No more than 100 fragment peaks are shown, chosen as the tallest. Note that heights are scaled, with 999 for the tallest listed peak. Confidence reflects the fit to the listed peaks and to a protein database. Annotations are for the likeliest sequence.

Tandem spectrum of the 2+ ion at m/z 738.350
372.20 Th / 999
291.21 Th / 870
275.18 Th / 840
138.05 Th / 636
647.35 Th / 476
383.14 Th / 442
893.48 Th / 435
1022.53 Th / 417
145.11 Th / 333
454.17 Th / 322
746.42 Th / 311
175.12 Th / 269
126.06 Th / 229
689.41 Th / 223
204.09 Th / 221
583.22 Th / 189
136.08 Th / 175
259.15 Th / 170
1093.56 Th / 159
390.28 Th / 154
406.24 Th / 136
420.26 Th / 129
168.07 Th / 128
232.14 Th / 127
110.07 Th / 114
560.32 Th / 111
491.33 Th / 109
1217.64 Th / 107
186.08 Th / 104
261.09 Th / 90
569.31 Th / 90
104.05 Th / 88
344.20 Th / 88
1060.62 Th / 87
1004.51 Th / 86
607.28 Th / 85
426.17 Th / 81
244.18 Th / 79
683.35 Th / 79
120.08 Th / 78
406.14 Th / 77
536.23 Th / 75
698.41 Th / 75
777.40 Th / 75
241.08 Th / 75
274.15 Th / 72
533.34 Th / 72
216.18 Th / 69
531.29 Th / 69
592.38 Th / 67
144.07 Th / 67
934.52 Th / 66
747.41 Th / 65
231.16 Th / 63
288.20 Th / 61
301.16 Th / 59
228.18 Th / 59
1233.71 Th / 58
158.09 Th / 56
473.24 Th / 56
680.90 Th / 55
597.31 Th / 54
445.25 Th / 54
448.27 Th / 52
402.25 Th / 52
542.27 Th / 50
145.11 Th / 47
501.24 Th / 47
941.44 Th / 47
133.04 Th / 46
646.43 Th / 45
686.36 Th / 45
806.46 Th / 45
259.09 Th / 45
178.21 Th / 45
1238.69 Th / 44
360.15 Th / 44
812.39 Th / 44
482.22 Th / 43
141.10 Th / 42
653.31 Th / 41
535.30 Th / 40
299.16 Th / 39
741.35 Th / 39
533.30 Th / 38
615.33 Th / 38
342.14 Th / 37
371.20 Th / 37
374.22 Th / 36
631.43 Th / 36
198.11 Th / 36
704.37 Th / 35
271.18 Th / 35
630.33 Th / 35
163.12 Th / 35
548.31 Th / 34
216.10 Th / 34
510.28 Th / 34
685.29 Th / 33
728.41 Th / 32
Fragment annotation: 175.12: y1 +R, 288.20: y2 +L, 560.32: y5 +GSQ, 647.35: y6 +S, 746.42: y7 +V, 893.48: y8 +F, 1022.53: y9 +E, 1093.56: y10 +A, 232.14: b1 +(+144.10)-S, 383.14: b2 +C(+47.98), 454.17: b3 +A, 583.22: b4 +E, 158.09: y1-NH3, 271.18: y2-NH3, 630.33: y6-NH3, 728.41: y7-H2O, 1004.51: y9-H2O, 426.17: a3, 360.15: int(SGSQ), 120.08: Imm-F, 145.11: intact tag
Ranked matches:
1. (+144.10)-SC(+47.98)AEFVSGSQLR (0.90)
Calculated monoisotopic mass: 1474.6844 Da
Backbone bonds with an ion: 9 of 11
Organism: Mus musculus
Precursor neutral mass: 1474.685 Da
Order not shown by the fragments: G8-Q10

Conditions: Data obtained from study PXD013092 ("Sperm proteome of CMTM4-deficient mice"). The sample analysed here came from Mus musculus. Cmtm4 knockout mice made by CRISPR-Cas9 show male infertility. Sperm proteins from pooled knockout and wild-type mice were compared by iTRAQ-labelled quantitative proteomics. Experimental condition: material: sperm; itraq mix: Cmtm4 knockout and wild type. Digestion was done with trypsin. Instrument for these spectra: Q Exactive.